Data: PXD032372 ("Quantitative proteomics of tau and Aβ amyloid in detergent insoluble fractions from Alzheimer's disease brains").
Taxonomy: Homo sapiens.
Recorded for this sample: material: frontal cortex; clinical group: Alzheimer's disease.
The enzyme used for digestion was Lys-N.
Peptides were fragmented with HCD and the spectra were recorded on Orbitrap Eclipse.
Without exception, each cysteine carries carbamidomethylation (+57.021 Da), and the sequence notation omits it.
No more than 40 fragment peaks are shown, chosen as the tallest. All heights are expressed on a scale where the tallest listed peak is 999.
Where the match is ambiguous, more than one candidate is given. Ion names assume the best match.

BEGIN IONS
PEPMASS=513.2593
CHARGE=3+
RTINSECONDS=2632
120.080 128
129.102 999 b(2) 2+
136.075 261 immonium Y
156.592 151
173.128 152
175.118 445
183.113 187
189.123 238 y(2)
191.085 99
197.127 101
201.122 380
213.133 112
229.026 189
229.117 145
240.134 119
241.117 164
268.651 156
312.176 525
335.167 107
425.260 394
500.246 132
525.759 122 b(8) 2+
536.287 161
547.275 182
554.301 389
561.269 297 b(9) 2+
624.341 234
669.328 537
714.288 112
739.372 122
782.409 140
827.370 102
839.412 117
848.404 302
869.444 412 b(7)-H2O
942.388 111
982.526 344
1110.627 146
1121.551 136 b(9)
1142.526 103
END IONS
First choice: KKLENCNYAVELG, 65%; else KKIENCNYAVELG, 20%
Precursor neutral mass: 1536.756 Da
Probably co-isolated: KEVSMDDHKLSLDELHR, charge 4, m/z 513.76; its peaks: y(1) (175.118); y(2) (312.176); y(3) (425.260); y(4) (554.301); y(5) (669.328); y(8) (982.526); y(9) (1110.627)